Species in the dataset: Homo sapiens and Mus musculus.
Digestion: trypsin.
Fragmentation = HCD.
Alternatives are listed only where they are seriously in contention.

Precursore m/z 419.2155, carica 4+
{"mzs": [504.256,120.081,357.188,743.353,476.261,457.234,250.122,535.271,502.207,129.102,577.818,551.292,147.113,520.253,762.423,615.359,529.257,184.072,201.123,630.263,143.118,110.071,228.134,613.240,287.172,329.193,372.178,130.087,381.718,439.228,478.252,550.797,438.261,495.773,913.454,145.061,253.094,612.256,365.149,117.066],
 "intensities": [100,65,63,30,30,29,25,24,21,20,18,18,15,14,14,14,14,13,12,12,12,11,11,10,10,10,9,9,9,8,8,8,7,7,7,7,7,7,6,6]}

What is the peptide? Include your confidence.
- RAEFLGSGLLQHDCK (prob. 99%)

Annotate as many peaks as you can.
110.071 [H immonium], 117.066 [internal GS-CO], 120.081 [F immonium], 129.102 [y1-H2O], 130.087 [y1-NH3], 145.061 [internal GS], 147.113 [y1], 250.122 [y2], 253.094 [internal HD], 329.193 [a3], 357.188 [b3], 365.149 [y3], 372.178 [y6²⁺], 457.234 [y8²⁺], 476.261 [a4], 502.207 [y4], 504.256 [b4], 520.253 [y10-H2O²⁺], 529.257 [y10²⁺], 577.818 [b11-H2O²⁺], 612.256 [y5-H2O], 613.240 [y5-NH3], 630.263 [y5], 743.353 [y6], 913.454 [y8]

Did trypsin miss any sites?
1 found, after R1.